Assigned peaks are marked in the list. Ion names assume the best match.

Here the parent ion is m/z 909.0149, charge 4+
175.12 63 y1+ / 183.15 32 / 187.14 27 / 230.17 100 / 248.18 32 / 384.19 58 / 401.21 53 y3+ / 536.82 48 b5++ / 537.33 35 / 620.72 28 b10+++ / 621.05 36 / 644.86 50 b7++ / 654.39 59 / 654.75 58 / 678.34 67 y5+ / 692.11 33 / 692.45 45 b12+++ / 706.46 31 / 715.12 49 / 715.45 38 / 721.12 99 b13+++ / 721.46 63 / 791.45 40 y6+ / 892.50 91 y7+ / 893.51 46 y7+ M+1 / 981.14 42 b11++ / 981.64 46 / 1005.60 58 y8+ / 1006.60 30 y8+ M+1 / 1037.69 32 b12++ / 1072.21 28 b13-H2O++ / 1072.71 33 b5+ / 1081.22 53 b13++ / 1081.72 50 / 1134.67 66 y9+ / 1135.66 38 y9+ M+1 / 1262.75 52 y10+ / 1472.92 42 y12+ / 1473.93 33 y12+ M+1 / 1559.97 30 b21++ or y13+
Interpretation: [TMT6plex]-K[TMT6plex]IEQDTDTK[TMT6plex]ITISPLQELTLYNPER - 99%
Modified residues: a TMT 6/10/11-plex tag on the N-terminus, a TMT 6/10/11-plex tag on K1 and a TMT 6/10/11-plex tag on K9
Formula: C153[13C]12H273N36[15N]3O51
Monoisotopic mass: 3632.0281 Da
Error: +0.7 ppm
Share of listed intensity explained: 61%
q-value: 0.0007
Organism: Mus musculus
Order taken from the database: K1-D5, T6-D7, T8-I10, P14-L15, Y21-N22, P23-E24

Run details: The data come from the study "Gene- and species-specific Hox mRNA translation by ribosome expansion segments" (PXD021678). The sample was prepared from Mus musculus. Sample details: strain: FVB; material: embryo lysate; time: embryonic day 11.5; extract: 4xS1m aptamer RNA pulldown, RNase A eluate. Digested with trypsin. The instrument was LTQ Orbitrap Elite, and the fragmentation method was HCD. Fragment tolerance: 0.5 m/z.